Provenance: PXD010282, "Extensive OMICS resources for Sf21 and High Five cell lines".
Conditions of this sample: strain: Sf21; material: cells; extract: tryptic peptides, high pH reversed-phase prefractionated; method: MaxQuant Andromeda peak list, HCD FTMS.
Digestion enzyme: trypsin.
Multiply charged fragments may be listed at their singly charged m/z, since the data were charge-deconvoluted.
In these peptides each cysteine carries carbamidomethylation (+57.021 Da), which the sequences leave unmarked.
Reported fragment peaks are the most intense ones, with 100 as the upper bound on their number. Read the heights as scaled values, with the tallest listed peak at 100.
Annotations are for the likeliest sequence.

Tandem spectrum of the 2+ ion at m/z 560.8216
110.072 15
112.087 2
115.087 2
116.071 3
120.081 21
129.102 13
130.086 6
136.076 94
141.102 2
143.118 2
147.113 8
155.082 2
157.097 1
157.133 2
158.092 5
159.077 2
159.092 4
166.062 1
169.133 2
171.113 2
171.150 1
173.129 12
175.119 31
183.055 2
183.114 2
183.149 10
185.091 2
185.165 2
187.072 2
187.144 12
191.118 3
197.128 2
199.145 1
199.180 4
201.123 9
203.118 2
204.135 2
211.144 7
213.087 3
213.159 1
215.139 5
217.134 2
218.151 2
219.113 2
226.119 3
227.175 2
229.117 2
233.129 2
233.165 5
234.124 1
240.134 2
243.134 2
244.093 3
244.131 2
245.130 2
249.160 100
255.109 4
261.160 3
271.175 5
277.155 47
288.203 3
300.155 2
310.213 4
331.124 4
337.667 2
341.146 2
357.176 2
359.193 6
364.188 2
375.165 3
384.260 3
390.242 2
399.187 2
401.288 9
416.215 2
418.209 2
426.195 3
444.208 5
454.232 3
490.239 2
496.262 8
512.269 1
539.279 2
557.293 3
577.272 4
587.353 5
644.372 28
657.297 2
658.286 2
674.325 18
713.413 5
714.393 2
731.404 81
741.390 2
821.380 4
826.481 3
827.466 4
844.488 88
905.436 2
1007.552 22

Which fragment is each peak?
175.119 -> y1 +R, 288.203 -> y2 +L, 401.288 -> y3 +L, 587.353 -> y5 +GE, 644.372 -> y6 +G, 731.404 -> y7 +S, 844.488 -> y8 +L, 1007.552 -> y9 +Y, 277.155 -> b2 +IY, 390.242 -> b3 +L, 158.092 -> y1-NH3, 271.175 -> y2-NH3, 384.260 -> y3-NH3, 826.481 -> y8-H2O, 827.466 -> y8-NH3, 249.160 -> a2, 159.077 -> internal GE-CO, 173.129 -> internal LS-CO, 183.114 -> internal LS-H2O, 187.072 -> internal GE, 199.180 -> internal LL-CO, 201.123 -> internal LS, 215.139 -> internal EL-CO, 227.175 -> internal LL, 243.134 -> internal EL, 244.093 -> internal GGE, 300.155 -> internal GEL, 331.124 -> internal SGGE, 357.176 -> internal GGEL, 364.188 -> internal YLS, 112.087 -> R-NH3 immonium, 136.076 -> Y immonium

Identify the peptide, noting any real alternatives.
IYLSGGELLR
Est. probability: 0.99

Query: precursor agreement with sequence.
Error -0.1 ppm vs. calculated m/z 560.8217.

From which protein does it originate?
General transcription factor IIH subunit 1 (LOC118277792, A0A9R0DGI0, Spodoptera frugiperda), residues 484 to 493 (not unique: other genes encoding it, 2).

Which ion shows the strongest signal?
The peak at m/z 249.160 is a2: the first 2 residues (IY), charge 1+, minus CO.